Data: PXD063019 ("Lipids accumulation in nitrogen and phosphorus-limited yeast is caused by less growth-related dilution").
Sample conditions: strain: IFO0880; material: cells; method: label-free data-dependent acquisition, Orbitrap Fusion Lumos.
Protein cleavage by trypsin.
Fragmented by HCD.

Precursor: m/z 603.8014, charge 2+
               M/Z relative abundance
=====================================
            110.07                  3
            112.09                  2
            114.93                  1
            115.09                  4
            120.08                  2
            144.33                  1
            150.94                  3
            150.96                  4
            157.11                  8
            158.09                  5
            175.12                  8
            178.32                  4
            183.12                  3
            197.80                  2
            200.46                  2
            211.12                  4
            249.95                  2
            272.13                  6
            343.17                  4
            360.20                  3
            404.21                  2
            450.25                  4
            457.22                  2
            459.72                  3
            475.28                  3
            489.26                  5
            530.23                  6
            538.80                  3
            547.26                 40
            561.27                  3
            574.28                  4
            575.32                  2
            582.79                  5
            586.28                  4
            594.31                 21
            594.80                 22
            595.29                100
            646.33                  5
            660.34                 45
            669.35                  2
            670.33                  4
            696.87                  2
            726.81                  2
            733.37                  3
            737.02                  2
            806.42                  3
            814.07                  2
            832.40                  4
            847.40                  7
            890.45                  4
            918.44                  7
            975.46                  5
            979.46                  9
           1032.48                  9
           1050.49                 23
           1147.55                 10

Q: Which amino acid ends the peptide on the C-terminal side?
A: R, arginine.

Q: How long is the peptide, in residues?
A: It has 12 residues.

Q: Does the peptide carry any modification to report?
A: No.

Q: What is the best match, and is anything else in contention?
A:
  RAFGDVSNAGGR (99%)

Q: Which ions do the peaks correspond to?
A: immonium R-17 112.09; immonium F 120.08; y1-18 157.11; y1-17 158.09; y1 175.12; b2-17 211.12; y3-17 272.13; y4-17 343.17; y4 360.20; y5-17 457.22; b9^2 459.72; b5-17 530.23; b5 547.26; y6 561.27; precursor-18^2 594.80; precursor-17^2 595.29; b6 646.33; y7 660.34; b7 733.37; y9 832.40; b8 847.40; a9 890.45; b9 918.44; b10 975.46; y10 979.46; b11 1032.48; y11 1050.49